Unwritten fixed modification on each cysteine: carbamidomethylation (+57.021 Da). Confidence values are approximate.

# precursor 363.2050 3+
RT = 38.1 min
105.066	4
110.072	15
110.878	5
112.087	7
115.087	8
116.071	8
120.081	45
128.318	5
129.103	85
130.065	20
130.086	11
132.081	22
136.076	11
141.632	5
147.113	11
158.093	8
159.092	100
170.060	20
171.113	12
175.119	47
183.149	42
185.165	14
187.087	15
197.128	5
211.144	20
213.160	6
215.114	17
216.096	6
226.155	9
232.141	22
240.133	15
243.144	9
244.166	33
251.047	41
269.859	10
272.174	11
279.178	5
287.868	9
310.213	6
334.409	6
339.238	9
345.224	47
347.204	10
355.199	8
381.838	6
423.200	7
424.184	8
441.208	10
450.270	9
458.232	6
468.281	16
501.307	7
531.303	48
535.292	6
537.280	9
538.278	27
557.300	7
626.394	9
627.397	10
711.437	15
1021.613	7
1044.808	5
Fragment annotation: [(112.09, "Imm-R-NH3"), (158.09, "y1-NH3"), (159.09, "Imm-W"), (175.12, "y1"), (215.11, "y2-NH3"), (232.14, "y2"), (243.14, "b2"), (345.22, "y3"), (441.21, "b4-NH3"), (458.23, "b4"), (531.30, "y4"), (557.30, "b5")]
Match: KNSQVWLGR
Match confidence: 0.99
Elemental formula: C48H78N16O13
Mass error: -0.2 ppm
Bond coverage: 6 of 8
From protein: Kallikrein-2 (KLK2, P20151)
Residues: 69-77
Organism: Homo sapiens
Measured neutral mass: 1086.593 Da
Stretches of unproven order: K1-N2, S3-Q4

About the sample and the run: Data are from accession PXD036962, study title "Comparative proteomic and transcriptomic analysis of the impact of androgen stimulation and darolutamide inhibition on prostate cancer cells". Material from Homo sapiens was analysed. Sample conditions: strain: VCaP; material: prostate cancer cell line. For digestion, trypsin was used. MS/MS on Q Exactive Plus, fragmentation by HCD.